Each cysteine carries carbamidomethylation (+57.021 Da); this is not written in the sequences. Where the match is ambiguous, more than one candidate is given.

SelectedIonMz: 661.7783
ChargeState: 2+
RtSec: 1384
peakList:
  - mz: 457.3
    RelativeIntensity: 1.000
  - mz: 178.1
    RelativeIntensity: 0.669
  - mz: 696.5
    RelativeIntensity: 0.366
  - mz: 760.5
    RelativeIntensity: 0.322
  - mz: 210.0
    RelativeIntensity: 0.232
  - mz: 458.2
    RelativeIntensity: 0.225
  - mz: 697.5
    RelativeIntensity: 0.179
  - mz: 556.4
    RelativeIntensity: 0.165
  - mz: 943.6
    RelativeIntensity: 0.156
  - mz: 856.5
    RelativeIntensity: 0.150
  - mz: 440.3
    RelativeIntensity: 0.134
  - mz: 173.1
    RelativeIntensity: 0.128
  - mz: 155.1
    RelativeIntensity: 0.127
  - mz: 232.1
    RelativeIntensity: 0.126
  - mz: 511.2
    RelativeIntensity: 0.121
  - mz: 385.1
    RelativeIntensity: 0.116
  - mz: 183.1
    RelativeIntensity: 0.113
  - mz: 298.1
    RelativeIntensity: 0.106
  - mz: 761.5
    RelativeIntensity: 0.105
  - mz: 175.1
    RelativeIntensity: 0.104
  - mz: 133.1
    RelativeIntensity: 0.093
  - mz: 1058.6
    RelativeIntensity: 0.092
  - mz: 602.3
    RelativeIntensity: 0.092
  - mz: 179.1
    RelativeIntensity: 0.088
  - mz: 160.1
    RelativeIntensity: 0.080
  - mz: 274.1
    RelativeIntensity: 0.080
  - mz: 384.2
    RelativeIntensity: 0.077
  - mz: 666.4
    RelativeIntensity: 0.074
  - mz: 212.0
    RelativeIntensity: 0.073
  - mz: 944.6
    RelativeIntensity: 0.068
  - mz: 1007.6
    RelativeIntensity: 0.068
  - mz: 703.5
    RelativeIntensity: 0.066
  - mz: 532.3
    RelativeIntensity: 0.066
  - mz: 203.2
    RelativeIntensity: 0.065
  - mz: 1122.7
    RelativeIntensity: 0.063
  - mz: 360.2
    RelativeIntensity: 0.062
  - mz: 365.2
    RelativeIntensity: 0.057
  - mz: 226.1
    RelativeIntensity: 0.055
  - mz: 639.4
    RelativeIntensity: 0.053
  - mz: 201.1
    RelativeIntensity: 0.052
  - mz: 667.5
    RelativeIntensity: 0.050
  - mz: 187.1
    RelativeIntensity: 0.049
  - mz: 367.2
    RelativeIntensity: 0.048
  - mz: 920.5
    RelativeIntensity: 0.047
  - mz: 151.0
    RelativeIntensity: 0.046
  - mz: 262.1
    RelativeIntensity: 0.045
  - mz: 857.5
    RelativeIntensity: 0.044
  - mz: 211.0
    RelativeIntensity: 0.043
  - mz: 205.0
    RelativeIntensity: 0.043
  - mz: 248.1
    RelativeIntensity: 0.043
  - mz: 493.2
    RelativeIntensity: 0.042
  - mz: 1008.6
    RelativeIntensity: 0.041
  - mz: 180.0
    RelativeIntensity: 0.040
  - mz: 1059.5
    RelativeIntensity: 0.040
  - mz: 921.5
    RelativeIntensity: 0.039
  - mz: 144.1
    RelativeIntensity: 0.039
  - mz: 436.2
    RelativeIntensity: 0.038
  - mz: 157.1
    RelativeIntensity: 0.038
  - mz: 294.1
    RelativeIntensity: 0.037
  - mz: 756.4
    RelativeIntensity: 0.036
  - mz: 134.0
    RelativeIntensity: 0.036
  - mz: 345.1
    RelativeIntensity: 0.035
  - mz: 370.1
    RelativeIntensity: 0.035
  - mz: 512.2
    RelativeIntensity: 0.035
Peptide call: AEDSCGM[+15.9949]VPQGR (0.99)
Formula: C50H83N17O21S2 | Mass error: +2.2 ppm | Backbone bonds with an ion: 10 of 11 | Observed mass: 1321.542 Da
Interpreted peaks: 175.1: y1; 232.1: y2; 360.2: y3; 457.3: y4; 556.4: y5; 703.5: y6; 760.5: y7; 920.5: y8; 1007.6: y9; 201.1: b2; 157.1: y1-18; 440.3: y4-17; 183.1: b2-18; 298.1: b3-18; 385.1: b4-18; 602.3: b6-18; 173.1: a2; 458.2: y4 13C; 761.5: y7 13C; 1008.6: y9 13C

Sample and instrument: The sample was digested using trypsin. For these spectra the fragmentation method was HCD. Low-resolution MS/MS; allow 0.5 m/z on fragment masses.